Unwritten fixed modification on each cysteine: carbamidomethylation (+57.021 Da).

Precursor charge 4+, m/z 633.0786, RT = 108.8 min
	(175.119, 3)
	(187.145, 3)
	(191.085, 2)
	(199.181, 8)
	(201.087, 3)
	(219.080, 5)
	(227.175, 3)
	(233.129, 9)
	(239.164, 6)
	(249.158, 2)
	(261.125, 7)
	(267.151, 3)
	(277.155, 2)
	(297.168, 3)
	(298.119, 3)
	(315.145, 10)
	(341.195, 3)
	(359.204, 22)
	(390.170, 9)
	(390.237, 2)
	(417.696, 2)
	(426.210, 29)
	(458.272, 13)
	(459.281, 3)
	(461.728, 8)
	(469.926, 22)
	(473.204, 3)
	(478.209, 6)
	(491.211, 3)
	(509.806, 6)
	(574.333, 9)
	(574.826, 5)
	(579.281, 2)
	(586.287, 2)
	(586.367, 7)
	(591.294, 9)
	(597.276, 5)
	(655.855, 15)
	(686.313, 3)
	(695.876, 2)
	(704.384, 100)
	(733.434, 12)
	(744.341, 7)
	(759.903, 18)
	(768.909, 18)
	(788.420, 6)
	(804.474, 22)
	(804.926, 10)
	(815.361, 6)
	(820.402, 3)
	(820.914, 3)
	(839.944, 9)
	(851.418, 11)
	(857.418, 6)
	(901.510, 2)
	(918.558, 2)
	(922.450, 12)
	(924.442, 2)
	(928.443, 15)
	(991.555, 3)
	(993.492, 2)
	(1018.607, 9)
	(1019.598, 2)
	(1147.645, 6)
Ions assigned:
704.38 → b5
469.93 → y12+++
804.47 → y7
359.20 → y3
759.90 → y13-H2O++
768.91 → y13++
655.86 → y11++
458.27 → y4
733.43 → y6
922.45 → b7
851.42 → b6
315.15 → b2
1018.61 → y9
839.94 → y15++
591.29 → b4
574.33 → y10++
199.18 → internal LL-CO
586.37 → y5
261.13 → internal LM[+15.9949]
478.21 → b3
509.81 → y9++
1147.65 → y10
219.08 → internal M[+15.9949]A
227.18 → internal LL
175.12 → y1
491.21 → internal PYET
298.12 → b2-NH3
459.28 → y8++
341.20 → y3-H2O
201.09 → internal AE
277.16 → internal YL
993.49 → b8
390.24 → internal YLL
695.88 → y12-NH3++
191.09 → internal M[+15.9949]A-CO
249.16 → internal YL-CO
Peptide: WQYLLM[+15.9949]AAEPYETIAFKVPSR
ID confidence: 0.99
Backbone bonds with an ion: 18 of 20 | Source protein: Splicing factor 3A subunit 2 (SF3A2, Q15428) | Residues: 166-186

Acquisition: Source organism: Homo sapiens. Recorded for this sample: strain: U2OS; extract: His10-SUMO-2 conjugate purification (denaturing). Cleaved with trypsin. The spectra were recorded with HCD fragmentation.